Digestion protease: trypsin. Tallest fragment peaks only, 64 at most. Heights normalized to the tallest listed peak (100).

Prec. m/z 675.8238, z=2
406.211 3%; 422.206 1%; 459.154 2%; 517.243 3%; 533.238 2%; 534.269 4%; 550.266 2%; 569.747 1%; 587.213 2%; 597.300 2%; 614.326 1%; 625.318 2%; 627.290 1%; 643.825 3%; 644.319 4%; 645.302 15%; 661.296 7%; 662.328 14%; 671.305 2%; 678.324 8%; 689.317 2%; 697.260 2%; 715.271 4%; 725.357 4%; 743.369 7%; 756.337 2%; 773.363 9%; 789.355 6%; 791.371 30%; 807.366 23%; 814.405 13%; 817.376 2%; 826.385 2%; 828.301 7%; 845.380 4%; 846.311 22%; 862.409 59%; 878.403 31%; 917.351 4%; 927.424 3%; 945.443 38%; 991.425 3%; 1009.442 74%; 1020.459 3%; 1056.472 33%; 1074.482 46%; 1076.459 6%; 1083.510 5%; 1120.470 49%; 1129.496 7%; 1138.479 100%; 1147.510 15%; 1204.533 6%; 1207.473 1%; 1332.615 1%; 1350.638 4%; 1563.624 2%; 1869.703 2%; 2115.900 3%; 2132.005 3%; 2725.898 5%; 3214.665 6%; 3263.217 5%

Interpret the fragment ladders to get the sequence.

Neutral precursor mass: 1349.633 Da, from m/z 675.8238 at charge 2+.

The y-ion series, read from the C-terminus, with a start of 19.018 (water plus a proton):
y? 406.211: +387.193 = an unread stretch
y? 534.269: +128.058 = Q
y? 662.328: +128.059 = Q
y? 791.371: +129.043 = E
y? 862.409: +71.038 = A
y? 1009.442: +147.033 = M(+15.99)
y? 1138.479: +129.037 = E
From the final y ion to the full peptide (MH+): 212.16 = possibly L/I + V

Series: b; read from: N-terminus; start: a proton (1.007):
b? 689.317: +688.310 = an unread stretch
b? 817.376: +128.059 = Q
b? 1147.510: +330.134 = an unread stretch
b? 1204.533: +57.023 = G
Between the last b ion and the whole peptide (MH+ - H2O): 128.10 = K

From b 1147.510, y 406.211 and the neutral mass: 202.07 = possibly A + M, or C + V, or D + S

Combined: (212.16 Da)EM[Oxidation]AEQQ(202.07 Da)GK. These steps give only the mass of each gap.

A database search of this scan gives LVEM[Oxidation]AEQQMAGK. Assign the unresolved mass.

LV accounts for the 212.16 gap (calc. 212.152).
MA accounts for the 202.07 gap (calc. 202.078).
Whole peptide: calculated 1349.632 Da, measured 1349.633.

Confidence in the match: very high, 99%
Annotated peaks: y4 406.21, y5-NH3 517.24, y5 534.27, y10²⁺ 569.75, b6-CH4SO 625.32, precursor-CH4SO²⁺ 643.83, y6-NH3 645.30, y6 662.33, b6-H2O 671.31, b6 689.32, y7-H2O 773.36, y7 791.37, b7 817.38, y8-NH3 845.38, y8 862.41, b8-H2O 927.42, y9-CH4SO 945.44, y9-H2O 991.43, y9 1009.44, y10-CH4SO 1074.48, b10-CH4SO 1083.51, y10-H2O 1120.47, b10-H2O 1129.50, y10 1138.48, b10 1147.51, b11 1204.53, precursor 1350.64